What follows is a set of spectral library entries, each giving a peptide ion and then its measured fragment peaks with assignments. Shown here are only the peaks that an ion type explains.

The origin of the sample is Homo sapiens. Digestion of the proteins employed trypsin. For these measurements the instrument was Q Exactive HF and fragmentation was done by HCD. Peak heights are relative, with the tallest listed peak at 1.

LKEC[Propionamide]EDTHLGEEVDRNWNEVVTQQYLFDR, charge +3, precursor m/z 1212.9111
1207.2323 [1.00] [precursor-NH3+++]
1249.0948 [0.76] [y20++]
984.4925 [0.48] [y15++]
1698.7737 [0.45] [y27++ M+1]
1132.8458 [0.45] [y27+++ M+1]
1424.6854 [0.44] [y23++]
1140.5405 [0.38] [b9]
1175.5444 [0.37] [y28+++ M+1]
1070.5294 [0.35] [y8]
1169.5874 [0.34] [y9]
1305.6376 [0.34] [y21++]
789.3447 [0.32] [b6]
1374.1777 [0.31] [y22++]
1284.5909 [0.31] [b21++ M+1]
1482.2014 [0.27] [y24++]
1633.7489 [0.27] [y26++]
1027.4480 [0.26] [b8]
1206.9031 [0.22] [precursor-H2O+++]
1268.6584 [0.22] [y10]
1669.7479 [0.21] [b14]
1698.2683 [0.19] [y27++]
1132.5116 [0.18] [y27+++]
1234.5646 [0.16] [b20++]
1511.7456 [0.15] [y12]
1326.6202 [0.15] [b11]
1546.7281 [0.14] [y25++]
371.2325 [0.14] [b3]
1175.2146 [0.14] [y28+++]
1689.7582 [0.14] [y27-NH3++]
1091.5270 [0.13] [y17++]
1185.0186 [0.13] [b19++]
1156.0760 [0.13] [y18++]
1112.5424 [0.13] [a9]
1284.0791 [0.13] [b21++]
969.4674 [0.12] [y7]
1063.4797 [0.10] [b17++]
1473.6899 [0.10] [y24-NH3++]
970.4575 [0.10] [b16++]
1220.5667 [0.10] [y19++]
1089.4984 [0.10] [y26+++]
Match confidence: fairly confident

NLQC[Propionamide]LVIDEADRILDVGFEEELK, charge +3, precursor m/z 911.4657
200.1393 [1.00] [a2]
1045.5355 [0.91] [y18++]
1189.1130 [0.88] [y20++]
995.9996 [0.74] [y17++]
950.4834 [0.69] [y8]
1253.6508 [0.57] [y21++ M+1]
1102.0811 [0.51] [y19++]
356.1940 [0.43] [b3]
939.4633 [0.42] [y16++]
851.4139 [0.41] [y7]
228.1347 [0.35] [b2]
1244.6204 [0.35] [y21-NH3++]
1253.1464 [0.32] [y21++]
881.9407 [0.30] [y15++]
260.1973 [0.24] [y2]
817.4178 [0.23] [y14++]
1065.5066 [0.20] [y9]
518.2814 [0.16] [y4]
1244.1294 [0.15] [y21-H2O++]
Match confidence: fairly confident

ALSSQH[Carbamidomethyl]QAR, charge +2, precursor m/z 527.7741
157.1337 [1.00] [a2]
870.4183 [0.80] [y7]
435.7132 [0.79] [y7++]
86.0970 [0.54] [imm L/I]
175.1191 [0.53] [y1]
185.1288 [0.42] [b2]
568.2963 [0.40] [y4]
783.3852 [0.31] [y6]
492.2578 [0.31] [y8++]
374.2165 [0.23] [y3]
392.1971 [0.22] [y6++]
519.2625 [0.20] [precursor-NH3++]
696.3558 [0.16] [y5]
246.1565 [0.14] [y2]
110.0716 [0.13] [imm H]
427.2038 [0.10] [y7-NH3++]
853.3967 [0.10] [y7-NH3]
112.0872 [0.09] [imm R-NH3]
284.6524 [0.09] [y4++]
101.0715 [0.09] [imm Q]
426.7069 [0.08] [y7-H2O++]
681.3346 [0.06] [b6]
340.1701 [0.06] [y5-NH3++]
158.0929 [0.06] [y1-NH3]
341.1846 [0.06] [b4-H2O]
653.3393 [0.05] [a6]
157.1095 [0.05] [y1-H2O]
Match confidence: fairly confident